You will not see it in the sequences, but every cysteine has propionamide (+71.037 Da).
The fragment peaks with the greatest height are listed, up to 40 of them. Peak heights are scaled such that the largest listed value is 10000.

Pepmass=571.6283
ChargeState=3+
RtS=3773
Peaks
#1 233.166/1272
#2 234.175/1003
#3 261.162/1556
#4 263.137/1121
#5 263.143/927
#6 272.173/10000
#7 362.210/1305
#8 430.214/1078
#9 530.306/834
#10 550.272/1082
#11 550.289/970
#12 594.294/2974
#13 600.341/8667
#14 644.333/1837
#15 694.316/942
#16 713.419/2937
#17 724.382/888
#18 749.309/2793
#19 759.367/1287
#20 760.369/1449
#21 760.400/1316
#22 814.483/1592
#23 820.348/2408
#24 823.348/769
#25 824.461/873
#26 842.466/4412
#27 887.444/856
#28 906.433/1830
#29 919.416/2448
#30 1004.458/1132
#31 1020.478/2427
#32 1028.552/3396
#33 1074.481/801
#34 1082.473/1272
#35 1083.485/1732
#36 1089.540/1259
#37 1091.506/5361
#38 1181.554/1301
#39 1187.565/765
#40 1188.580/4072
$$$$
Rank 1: FLVYVANFDEKDPR
Probability: 99%
Alternatives: -
PTMs: none | Monoisotopic mass: 1711.8570 Da | Mass error: +3.6 ppm | Explained intensity: 34% | Bond coverage: 7 of 13 | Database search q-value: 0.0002
What each peak is:
272.173 y2
1091.506 y9
1020.478 y8
644.333 y5
906.433 y7
261.162 b2
362.210 int. VYV
1181.554 b10-NH3
759.367 y6
233.166 a2
1074.481 y9-NH3

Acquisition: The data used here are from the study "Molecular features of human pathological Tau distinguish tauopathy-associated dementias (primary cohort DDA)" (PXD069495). The analysed material came from Homo sapiens. The peptides come from proteins digested with trypsin. The instrument used was timsTOF Pro.